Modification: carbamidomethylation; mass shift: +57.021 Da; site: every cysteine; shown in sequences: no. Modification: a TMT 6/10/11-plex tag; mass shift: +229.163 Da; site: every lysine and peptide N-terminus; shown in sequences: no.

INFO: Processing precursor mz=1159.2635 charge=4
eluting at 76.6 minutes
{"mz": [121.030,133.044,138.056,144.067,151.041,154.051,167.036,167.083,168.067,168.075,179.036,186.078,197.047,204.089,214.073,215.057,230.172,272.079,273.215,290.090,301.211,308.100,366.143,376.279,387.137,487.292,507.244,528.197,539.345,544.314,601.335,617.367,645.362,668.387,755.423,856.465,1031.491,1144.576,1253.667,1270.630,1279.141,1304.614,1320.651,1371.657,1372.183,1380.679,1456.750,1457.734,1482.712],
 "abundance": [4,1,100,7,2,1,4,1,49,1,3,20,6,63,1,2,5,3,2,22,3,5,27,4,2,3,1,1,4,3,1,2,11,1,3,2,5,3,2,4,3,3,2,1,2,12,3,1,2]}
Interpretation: AWGTPCELCPSVNTSEYK, glycosylated (about 2077 Da of glycan, composition uncertain) [90%]
Measured neutral mass: 4633.025 Da
Fragment matches: C(cam) immonium 133.04 | oxonium HexNAc fragment 138.06 | oxonium HexNAc fragment 144.07 | oxonium HexNAc-2H2O 168.07 | oxonium HexNAc-H2O 186.08 | oxonium HexNAc 204.09 | whole tag 230.17 | a(1) 273.22 | b(1) 301.21 | oxonium HexHexNAc 366.14 | y(1) 376.28 | int(PCE) 387.14 | b(2) 487.29 | oxonium Hex2HexNAc 528.20 | y(2) 539.35 | b(3) 544.31 | a(4) 617.37 | b(4) 645.36 | y(3) 668.39 | y(4) 755.42 | y(5) 856.47 | b(7) 1031.49 | b(8) 1144.58 | y(9) 1253.67 | Y0++ 1279.14 | b(9) 1304.61 | Y1++ 1380.68

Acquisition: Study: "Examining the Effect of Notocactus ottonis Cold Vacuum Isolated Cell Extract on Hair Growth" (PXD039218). Skin proteins extracted, FASP trypsin digestion, TMT 10-plex labelling, basic pH reversed-phase stage-tip fractionation into 12 fractions, LC-MS/MS on Q Exactive. Recorded for this sample: organism: Mus musculus; material: skin; treatment: vehicle (propylene glycol, ethanol, water); time: 1 week; fraction: 4. enzyme=trypsin. Which instrument and fragmentation? Q Exactive and HCD.